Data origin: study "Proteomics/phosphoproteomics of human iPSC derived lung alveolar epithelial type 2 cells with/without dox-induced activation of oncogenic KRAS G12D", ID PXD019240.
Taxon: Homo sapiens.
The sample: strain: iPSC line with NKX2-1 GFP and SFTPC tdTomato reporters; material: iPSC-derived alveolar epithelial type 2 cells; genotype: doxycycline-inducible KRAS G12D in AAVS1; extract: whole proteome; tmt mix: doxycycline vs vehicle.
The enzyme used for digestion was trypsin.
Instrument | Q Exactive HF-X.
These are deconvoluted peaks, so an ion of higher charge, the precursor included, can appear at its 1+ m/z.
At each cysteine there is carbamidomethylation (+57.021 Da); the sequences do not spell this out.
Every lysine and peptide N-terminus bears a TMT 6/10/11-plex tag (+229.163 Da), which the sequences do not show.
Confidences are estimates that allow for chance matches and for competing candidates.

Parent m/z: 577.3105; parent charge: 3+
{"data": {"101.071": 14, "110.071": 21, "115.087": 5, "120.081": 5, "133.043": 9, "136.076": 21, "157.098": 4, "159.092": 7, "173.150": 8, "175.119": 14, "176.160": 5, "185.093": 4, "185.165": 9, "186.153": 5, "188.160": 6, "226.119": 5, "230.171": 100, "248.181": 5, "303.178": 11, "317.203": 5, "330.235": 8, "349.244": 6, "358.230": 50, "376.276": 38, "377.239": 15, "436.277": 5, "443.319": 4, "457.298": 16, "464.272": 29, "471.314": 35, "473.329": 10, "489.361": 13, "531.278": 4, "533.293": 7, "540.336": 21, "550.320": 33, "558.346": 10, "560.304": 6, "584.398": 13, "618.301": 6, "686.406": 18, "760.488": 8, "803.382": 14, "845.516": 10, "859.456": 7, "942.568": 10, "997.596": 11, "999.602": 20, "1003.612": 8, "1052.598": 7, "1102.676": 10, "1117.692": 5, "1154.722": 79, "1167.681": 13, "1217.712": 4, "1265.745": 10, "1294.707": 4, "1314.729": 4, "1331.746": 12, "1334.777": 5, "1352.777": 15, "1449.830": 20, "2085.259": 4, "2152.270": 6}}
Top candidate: QVTQLQGQWEQR
Est. probability: 0.99
Also possible: n/a
Modifications: only the fixed ones
Calculated monoisotopic mass: 1728.9110 Da
Precursor mass error: -0.8 ppm
Explained intensity: 32%
Cleavages seen: 8 of 11
From protein: Serine/threonine-protein kinase MRCK gamma (CDC42BPG, Q6DT37)
Location: 567-578
Measured neutral mass: 1728.910 Da
Residues whose order the peaks leave open: L5-Q6, G7-Q8, W9-E10
Explained peaks:
- imm. Q, 101.07
- imm. W, 159.09
- y1, 175.12
- intact tag, 230.17
- y2, 303.18
- a1, 330.24
- b1, 358.23
- b2, 457.30
- b3-H2O, 540.34
- b3, 558.35
- y4, 618.30
- b4, 686.41
- y6, 803.38